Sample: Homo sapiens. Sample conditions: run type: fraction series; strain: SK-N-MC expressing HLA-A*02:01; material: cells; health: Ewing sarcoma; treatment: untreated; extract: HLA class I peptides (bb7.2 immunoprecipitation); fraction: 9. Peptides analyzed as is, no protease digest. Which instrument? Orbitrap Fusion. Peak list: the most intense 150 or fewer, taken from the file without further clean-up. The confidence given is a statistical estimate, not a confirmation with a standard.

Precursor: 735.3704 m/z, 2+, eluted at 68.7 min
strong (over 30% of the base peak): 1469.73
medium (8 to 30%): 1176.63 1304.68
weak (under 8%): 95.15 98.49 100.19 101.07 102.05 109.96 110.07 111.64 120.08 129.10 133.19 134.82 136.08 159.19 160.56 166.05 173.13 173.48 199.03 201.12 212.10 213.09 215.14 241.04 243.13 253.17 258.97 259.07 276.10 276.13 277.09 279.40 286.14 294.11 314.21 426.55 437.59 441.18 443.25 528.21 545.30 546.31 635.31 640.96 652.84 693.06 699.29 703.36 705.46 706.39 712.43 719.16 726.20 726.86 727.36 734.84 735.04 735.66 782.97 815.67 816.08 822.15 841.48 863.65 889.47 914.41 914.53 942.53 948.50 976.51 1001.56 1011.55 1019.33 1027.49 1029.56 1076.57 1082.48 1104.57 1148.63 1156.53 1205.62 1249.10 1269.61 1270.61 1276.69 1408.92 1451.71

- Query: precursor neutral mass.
  1468.726 Da, found by subtracting 1.00728 from the m/z and multiplying the difference by 2.

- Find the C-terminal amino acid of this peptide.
  Methionine (M)

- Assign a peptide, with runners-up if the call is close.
  SILEIRETSFQM(+15.99) [99%]

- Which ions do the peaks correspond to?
  imm(Q) = 101.07, imm(E) = 102.05, imm(F) = 120.08, y1+ = 166.05, a2+ = 173.13, b2+ = 201.12, y2-H2O+ = 276.10, y2-NH3+ = 277.09, y2+ = 294.11, b3+ = 314.21, y3+ = 441.18, b4+ = 443.25, y4+ = 528.21, y10++ = 635.31, b11++ = 652.84, b6+ = 712.43, precursor-NH3++ = 726.86, precursor-NH3++ isotope = 727.36, b7+ = 841.48, y7+ = 914.41, a8+ = 914.53, b8+ = 942.53, a9+ = 1001.56, b9-H2O+ = 1011.55, y8+ = 1027.49, b9+ = 1029.56, a10+ = 1148.63, y9+ = 1156.53, b10+ = 1176.63, y10-CH4SO+ = 1205.62, y10+ = 1269.61, y10+ isotope = 1270.61, a11+ = 1276.69, b11+ = 1304.68, precursor+ = 1469.73

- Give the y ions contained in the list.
  y1, y2, y3, y4, y7, y8, y9 and y10.

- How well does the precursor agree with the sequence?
  theoretical_mz=735.3689; error=+2.1 ppm.

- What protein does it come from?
  Leucine-rich repeat transmembrane protein FLRT3 (FLRT3, Q9NZU0), residues 585 to 596.

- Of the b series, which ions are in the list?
  b2, b3, b4, b6, b7, b8, b9, b10 and b11.